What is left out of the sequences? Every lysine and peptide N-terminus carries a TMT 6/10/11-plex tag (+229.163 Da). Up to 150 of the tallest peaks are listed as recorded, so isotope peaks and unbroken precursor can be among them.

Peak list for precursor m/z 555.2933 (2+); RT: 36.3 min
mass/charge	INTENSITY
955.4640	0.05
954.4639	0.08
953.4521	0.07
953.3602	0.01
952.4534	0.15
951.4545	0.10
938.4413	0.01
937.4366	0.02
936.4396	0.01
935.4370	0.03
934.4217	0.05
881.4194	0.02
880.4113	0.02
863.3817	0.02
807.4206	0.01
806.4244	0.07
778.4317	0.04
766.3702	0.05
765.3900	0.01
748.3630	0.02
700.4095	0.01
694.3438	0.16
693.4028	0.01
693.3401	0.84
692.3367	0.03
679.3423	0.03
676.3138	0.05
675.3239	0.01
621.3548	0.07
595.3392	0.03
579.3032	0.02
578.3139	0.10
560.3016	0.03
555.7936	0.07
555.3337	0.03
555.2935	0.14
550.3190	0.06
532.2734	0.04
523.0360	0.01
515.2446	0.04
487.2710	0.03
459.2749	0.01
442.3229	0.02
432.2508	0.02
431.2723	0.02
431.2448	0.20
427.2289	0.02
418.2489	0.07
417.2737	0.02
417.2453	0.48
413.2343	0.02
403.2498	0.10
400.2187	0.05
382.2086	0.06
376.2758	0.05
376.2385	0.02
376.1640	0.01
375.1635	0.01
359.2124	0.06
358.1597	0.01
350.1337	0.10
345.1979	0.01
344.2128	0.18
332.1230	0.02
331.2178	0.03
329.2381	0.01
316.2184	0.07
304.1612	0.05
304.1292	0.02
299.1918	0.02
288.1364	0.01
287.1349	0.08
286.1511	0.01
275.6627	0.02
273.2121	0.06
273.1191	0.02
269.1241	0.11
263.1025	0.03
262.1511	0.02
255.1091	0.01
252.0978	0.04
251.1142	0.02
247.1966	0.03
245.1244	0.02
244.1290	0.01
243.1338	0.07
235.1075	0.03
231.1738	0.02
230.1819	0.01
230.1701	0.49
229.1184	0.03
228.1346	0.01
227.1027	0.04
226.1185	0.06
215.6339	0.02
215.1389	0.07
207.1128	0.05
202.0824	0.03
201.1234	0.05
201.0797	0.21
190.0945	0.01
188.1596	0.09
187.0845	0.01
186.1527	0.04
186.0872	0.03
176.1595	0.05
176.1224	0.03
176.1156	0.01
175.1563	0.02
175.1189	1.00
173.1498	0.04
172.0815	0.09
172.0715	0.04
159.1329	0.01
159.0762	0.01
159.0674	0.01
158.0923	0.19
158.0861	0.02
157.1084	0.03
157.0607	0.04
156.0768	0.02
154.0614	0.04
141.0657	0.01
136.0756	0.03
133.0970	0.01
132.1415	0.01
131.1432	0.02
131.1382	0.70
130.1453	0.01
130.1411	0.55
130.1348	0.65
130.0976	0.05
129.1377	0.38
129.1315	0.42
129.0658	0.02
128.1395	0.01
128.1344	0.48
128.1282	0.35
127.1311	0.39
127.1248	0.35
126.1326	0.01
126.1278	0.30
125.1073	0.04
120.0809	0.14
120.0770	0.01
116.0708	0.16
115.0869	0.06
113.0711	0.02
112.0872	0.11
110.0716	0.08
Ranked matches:
* NSFN[Deamidated]LER (confidence 50%)
* NSFN[Deamidated]IER (confidence 50%)
The sequence fits with Ile and with Leu.
Fragment ions (first sequence): y1 (175.1189), y2 (304.1612), y3 (417.2453), y4 (532.2734), y5 (679.3423), y6 (766.3702), b1 (344.2128), b2 (431.2448), b3 (578.3139), b4 (693.3401), b5 (806.4244), y1-H2O (157.1084), y1-NH3 (158.0923), y2-H2O (286.1511), y2-NH3 (287.1349), y3-NH3 (400.2187), y4-NH3 (515.2446), y6-H2O (748.3630), b2-H2O (413.2343), b3-H2O (560.3016), b4-H2O (675.3239), b4-NH3 (676.3138), a1 (316.2184), a2 (403.2498), a3 (550.3190), a5 (778.4317), parent^2 (555.2935), internal-N[Deamidated]L-CO (201.1234), internal-SF-CO (207.1128), internal-LE-CO (215.1389), internal-N[Deamidated]L (229.1184), internal-SF (235.1075), internal-LE (243.1338), internal-FN[Deamidated] (263.1025), internal-SFN[Deamidated]-H2O (332.1230), internal-SFN[Deamidated] (350.1337), internal-N[Deamidated]LE (358.1597), imm(R-NH3) (112.0872), imm(F) (120.0809), tag ion (230.1701), reporter (126.1278), reporter (126.1326), reporter (127.1248), reporter (127.1311), reporter (128.1282), reporter (128.1344), reporter (128.1395), reporter (129.1315), reporter (129.1377), reporter (130.1348), reporter (130.1411), reporter (130.1453), reporter (131.1382), reporter (131.1432), reporter isotope (132.1415), y1 isotope (176.1224), tag ion isotope (231.1738), y2-NH3 isotope (288.1364), y3 isotope (418.2489), b2 isotope (432.2508), parent^2 isotope (555.7936), b4 isotope (694.3438), b5 isotope (807.4206)

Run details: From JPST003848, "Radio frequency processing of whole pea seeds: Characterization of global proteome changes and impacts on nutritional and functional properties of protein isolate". The sample was obtained from Lathyrus oleraceus subsp. oleraceus. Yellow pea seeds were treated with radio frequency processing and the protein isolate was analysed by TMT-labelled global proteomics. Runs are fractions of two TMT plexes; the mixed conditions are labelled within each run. Sample conditions: material: seed protein isolate. Proteolysis: trypsin. Precursors were fragmented using HCD; instrument: Q Exactive.